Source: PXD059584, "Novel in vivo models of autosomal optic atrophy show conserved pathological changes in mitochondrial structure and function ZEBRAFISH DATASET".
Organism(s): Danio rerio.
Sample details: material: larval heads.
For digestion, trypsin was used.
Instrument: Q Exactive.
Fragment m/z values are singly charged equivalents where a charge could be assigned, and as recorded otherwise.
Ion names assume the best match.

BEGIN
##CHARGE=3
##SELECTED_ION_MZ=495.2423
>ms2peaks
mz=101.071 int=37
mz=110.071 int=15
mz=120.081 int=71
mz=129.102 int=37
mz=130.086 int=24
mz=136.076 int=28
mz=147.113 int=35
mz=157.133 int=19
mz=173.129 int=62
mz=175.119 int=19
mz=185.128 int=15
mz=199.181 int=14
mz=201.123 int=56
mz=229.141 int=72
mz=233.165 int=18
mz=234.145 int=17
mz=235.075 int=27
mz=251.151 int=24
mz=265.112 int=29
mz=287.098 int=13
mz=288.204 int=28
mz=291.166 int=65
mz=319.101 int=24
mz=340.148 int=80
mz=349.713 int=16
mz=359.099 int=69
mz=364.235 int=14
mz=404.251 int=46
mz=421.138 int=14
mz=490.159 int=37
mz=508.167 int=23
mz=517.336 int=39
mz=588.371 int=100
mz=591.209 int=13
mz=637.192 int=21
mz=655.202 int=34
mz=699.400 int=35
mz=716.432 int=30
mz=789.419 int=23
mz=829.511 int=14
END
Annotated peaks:
* 147.113 = y(1)
* 234.145 = y(2)
* 291.166 = y(3)
* 404.251 = y(4)
* 517.336 = y(5)
* 588.371 = y(6)
* 716.432 = y(7)
* 829.511 = y(8)
* 235.075 = b(2)
* 421.138 = b(4)
* 508.167 = b(5)
* 655.202 = b(6)
* 129.102 = y(1)-H2O
* 130.086 = y(1)-NH3
* 699.400 = y(7)-NH3
* 349.713 = y(7)-H2O(2+)
* 490.159 = b(5)-H2O
* 591.209 = b(6)-CH4SO
* 637.192 = b(6)-H2O
* 157.133 = int. AL-CO
* 185.128 = int. AL
* 101.071 = imm Q
Shortlist:
1. M[Oxidation]SADSM[Oxidation]LQALLGSK - firm, 99%
Mods: oxidation on M1 and oxidation on M6
Elemental formula: C60H106N16O23S2
Error: -0.5 ppm
Backbone bonds with an ion: 11 of 13
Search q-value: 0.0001
Taxon: Danio rerio
Precursor neutral mass: 1482.705 Da
Order not fixed by the main ion series: M1-S2, A3-D4